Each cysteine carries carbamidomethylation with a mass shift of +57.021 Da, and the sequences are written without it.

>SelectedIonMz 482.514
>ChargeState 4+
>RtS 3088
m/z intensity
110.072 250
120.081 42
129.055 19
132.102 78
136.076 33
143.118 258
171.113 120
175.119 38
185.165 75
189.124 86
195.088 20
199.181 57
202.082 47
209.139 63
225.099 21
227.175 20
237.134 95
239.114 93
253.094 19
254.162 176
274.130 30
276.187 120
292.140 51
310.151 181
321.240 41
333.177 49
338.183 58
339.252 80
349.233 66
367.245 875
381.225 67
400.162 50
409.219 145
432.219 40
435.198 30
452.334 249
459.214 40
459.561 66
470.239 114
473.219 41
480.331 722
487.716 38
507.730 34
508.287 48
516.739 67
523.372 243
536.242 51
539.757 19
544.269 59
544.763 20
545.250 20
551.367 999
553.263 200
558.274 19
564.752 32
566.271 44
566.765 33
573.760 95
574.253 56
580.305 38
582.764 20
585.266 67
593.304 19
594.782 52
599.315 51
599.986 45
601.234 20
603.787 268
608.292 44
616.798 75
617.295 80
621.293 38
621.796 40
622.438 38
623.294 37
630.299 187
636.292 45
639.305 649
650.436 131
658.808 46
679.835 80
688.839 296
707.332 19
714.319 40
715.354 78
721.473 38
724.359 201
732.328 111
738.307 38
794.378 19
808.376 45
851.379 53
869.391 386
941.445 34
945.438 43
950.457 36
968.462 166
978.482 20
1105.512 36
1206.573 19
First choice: RPLLAVATHVHFDHSGGL (prob. 0.99)
Formula: C87H135N27O23; Calculated monoisotopic mass: 1926.0224 Da; Bond coverage: 15 of 17; From protein: Acyl-coenzyme A thioesterase MBLAC2 (MBLAC2, Q68D91); Position in protein: 75-92; Observed mass: 1926.027 Da; Stretches of unproven order: R1-P2, S15-G16
Fragment ions: b5 at 551.367; b3 at 367.245; b4 at 480.331; y12++ at 639.305; y8 at 869.391; y13++ at 688.839; y11++ at 603.787; Imm-H at 110.072; a4 at 452.334; a5 at 523.372; y14++ at 724.359; y10++ at 553.263; y12-H2O++ at 630.299; internal ATH at 310.151; b2 at 254.162; y9 at 968.462; internal VATH at 409.219; b6 at 650.436; y2-H2O at 171.113; b5++ at 276.187; y5 at 470.239; y7 at 732.328; b2-NH3 at 237.134; internal TH at 239.114; y2 at 189.124; y13-H2O++ at 679.835; a3 at 339.252; y14-H2O++ at 715.354; y1 at 132.102; y6 at 585.266; y13+++ at 459.561; b3-H2O at 349.233; internal THV at 338.183; internal LL-CO at 199.181; y8-H2O at 851.379; y11-H2O++ at 594.782; b17+++ at 599.315; internal ATH-H2O at 292.140; internal HFD at 400.162; y4 at 333.177; internal SGG at 202.082; Imm-F at 120.081; y7-H2O at 714.319; b7 at 721.473; b16+++ at 580.305; a6 at 622.438; b3-H2O++ at 175.119; y9-H2O at 950.457; y10 at 1105.512; y8++ at 435.198; internal HS at 225.099; internal LL at 227.175; y11 at 1206.573; internal DH at 253.094

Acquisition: Organism of origin: Homo sapiens. Fragmentation used: HCD.